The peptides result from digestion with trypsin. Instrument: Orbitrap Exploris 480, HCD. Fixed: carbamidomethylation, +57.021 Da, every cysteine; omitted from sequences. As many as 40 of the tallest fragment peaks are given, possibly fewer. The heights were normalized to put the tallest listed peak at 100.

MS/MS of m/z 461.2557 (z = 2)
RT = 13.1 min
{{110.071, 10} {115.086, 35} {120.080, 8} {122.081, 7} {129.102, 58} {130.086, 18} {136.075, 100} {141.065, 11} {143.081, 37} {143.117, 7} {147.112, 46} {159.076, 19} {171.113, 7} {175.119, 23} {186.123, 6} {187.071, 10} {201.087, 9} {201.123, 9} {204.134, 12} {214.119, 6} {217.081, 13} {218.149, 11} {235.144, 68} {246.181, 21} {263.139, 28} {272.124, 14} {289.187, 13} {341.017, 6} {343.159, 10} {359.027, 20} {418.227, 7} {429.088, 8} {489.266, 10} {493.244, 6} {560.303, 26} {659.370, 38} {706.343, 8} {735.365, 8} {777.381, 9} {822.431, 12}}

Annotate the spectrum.
147.11  y1 +K
218.15  y2 +A
289.19  y3 +A
418.23  y4 +E
489.27  y5 +A
560.30  y6 +A
659.37  y7 +V
822.43  y8 +Y
263.14  b2 +VY
129.10  y1-H2O
130.09  y1-NH3
201.12  y2-NH3
235.14  a2
115.09  int(AA-CO)
143.08  int(AA)
143.12  int(VA-CO)
171.11  int(VA)
201.09  int(AE)
272.12  int(AAE)
343.16  int(AAEA)
136.08  imm(Y)

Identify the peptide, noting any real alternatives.
VYVAAEAAK
Confidence in the match: high
Alternative assignments: none

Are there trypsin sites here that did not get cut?
Zero.

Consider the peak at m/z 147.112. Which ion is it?
At m/z 147.112 the ion is y1, which denotes the last residue (K), charge 1+.